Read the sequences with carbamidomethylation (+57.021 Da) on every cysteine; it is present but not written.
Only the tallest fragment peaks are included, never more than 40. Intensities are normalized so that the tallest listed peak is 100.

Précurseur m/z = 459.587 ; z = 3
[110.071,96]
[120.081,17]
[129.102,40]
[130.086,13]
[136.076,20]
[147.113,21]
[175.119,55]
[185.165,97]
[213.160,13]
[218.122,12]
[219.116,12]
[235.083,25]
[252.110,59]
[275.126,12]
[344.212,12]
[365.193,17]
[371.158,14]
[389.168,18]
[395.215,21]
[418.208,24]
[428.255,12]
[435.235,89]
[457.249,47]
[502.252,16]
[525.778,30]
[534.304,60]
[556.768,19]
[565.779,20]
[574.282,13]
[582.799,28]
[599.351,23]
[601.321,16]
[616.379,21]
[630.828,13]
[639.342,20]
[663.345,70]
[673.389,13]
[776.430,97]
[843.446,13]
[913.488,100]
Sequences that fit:
- VINHHLEVPYR | near certain
PTMs: none
Calculated monoisotopic mass: 1375.7361 Da
Matched intensity: 78%
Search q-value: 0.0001
From protein: Site-specific DNA-methyltransferase (GQ588_03690, A0A857DG63)
Location: 12-22
Species: Dehalobacter restrictus
Interpreted peaks:
913.49 y7
185.17 a2
776.43 y6
110.07 imm H
435.24 y3
663.35 y5
534.30 y4
252.11 int NH
175.12 y1
457.25 y7²⁺
525.78 y8²⁺
582.80 y9²⁺
418.21 y3-NH3
136.08 imm Y
639.34 y10²⁺
389.17 int NHH
365.19 int INH
502.25 int INHH
601.32 b5
213.16 b2
574.28 y9-NH3²⁺
843.45 b7
630.83 y10-NH3²⁺
275.13 int HH
218.12 y3²⁺

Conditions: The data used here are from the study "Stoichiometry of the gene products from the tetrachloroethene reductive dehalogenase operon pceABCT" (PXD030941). Sample organism: Dehalobacter restrictus. Protein cleavage by trypsin. Instrument: Orbitrap Exploris 480, HCD.